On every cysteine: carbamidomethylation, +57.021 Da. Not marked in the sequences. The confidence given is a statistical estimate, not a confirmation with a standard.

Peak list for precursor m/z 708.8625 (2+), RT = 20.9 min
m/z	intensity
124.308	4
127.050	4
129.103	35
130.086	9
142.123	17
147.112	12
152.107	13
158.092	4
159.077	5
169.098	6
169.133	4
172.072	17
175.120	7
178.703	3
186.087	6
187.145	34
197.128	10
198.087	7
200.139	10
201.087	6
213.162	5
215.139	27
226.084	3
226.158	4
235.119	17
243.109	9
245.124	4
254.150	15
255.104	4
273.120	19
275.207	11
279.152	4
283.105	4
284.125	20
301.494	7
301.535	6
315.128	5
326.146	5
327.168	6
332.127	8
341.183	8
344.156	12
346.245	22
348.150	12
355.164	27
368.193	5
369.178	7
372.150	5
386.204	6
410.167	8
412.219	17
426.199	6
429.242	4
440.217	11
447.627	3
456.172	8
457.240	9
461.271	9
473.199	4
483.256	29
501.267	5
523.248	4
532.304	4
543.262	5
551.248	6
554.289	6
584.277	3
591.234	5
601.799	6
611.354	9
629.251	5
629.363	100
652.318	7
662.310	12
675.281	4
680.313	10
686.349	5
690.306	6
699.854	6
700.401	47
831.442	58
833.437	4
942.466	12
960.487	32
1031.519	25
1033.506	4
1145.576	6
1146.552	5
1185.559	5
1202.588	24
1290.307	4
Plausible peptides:
  LTGNAEMAPADAKK (high, 99%)
Modified residues: none; Chemical formula: C59H101N17O21S; Error: +1.8 ppm; Explained intensity: 72%; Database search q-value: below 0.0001; Source protein: Large ribosomal subunit protein bL35 (rpmI, A0ABY6I2H5); Location: 44-57; Measured neutral mass: 1415.710 Da
Peak identities: 129.10 -> y(1)-H2O, 130.09 -> y(1)-NH3, 147.11 -> y(1), 158.09 -> internal NA-CO, 159.08 -> internal TG, 169.10 -> internal AP, 172.07 -> internal GN, 186.09 -> internal NA, 187.15 -> a(2), 197.13 -> b(2)-H2O, 200.14 -> internal AK, 201.09 -> internal AE, 215.14 -> b(2), 243.11 -> internal GNA, 254.15 -> b(3)-H2O, 273.12 -> internal TGN, 275.21 -> y(2), 284.13 -> internal PAD, 315.13 -> internal NAE, 332.13 -> internal AEM, 344.16 -> internal TGNA, 346.25 -> y(3), 355.16 -> internal APAD, 368.19 -> b(4)-H2O, 369.18 -> b(4)-NH3, 372.15 -> internal GNAE, 386.20 -> b(4), 440.22 -> b(5)-NH3, 457.24 -> b(5), 461.27 -> y(4), 483.26 -> internal PADAK, 532.30 -> y(5), 601.80 -> y(12) 2+, 611.35 -> y(6)-H2O, 629.36 -> y(6), 652.32 -> y(13) 2+, 699.85 -> precursor-H2O 2+, 700.40 -> y(7), 831.44 -> y(8), 942.47 -> y(9)-H2O, 960.49 -> y(9), 1031.52 -> y(10), 1145.58 -> y(11), 1185.56 -> y(12)-NH3, 1202.59 -> y(12)

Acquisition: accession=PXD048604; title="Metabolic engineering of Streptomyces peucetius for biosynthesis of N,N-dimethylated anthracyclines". Sample origin: Streptomyces peucetius subsp. caesius. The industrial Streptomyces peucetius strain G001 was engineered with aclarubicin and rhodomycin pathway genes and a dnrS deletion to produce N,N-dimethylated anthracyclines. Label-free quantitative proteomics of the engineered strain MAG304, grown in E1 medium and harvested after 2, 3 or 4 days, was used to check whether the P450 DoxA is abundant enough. Digestion was done with trypsin. The instrument was Q Exactive HF, and the fragmentation method was HCD.